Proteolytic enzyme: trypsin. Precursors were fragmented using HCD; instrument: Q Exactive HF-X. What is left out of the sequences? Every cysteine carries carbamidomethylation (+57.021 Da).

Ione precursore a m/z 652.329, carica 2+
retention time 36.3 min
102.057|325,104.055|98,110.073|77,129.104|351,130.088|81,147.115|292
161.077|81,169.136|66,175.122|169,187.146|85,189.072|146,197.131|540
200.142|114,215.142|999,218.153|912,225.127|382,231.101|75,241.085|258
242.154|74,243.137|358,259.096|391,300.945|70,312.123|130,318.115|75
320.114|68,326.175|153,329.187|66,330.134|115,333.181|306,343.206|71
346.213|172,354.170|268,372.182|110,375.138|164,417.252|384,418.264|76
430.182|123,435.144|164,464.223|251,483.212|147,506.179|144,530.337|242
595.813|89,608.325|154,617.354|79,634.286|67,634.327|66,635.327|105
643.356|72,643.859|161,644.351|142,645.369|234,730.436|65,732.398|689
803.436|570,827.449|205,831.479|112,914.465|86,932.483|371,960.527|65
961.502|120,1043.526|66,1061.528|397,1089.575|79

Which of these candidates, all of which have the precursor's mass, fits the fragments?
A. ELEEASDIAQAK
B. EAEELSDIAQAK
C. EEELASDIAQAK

ELEEASDIAQAK (A). Matched b and y ion counts: 12 for A, 8 for B and 9 for C.

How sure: 99%
Peak identities: {"y(1)": 147.115, "y(2)": 218.153, "y(3)": 346.213, "y(4)": 417.252, "y(5)": 530.337, "y(6)": 645.369, "y(7)": 732.398, "y(8)": 803.436, "y(9)": 932.483, "y(10)": 1061.528, "b(2)": 243.137, "b(3)": 372.182, "y(1)-H2O": 129.104, "y(1)-NH3": 130.088, "y(2)-H2O": 200.142, "y(3)-NH3": 329.187, "y(9)-H2O": 914.465, "b(2)-H2O": 225.127, "b(3)-H2O": 354.170, "b(4)-H2O": 483.212, "a(1)": 102.057, "a(2)": 215.142, "internal EE-CO": 231.101, "internal EE-H2O": 241.085, "internal EE": 259.096, "internal EEA-H2O": 312.123, "internal EEA": 330.134}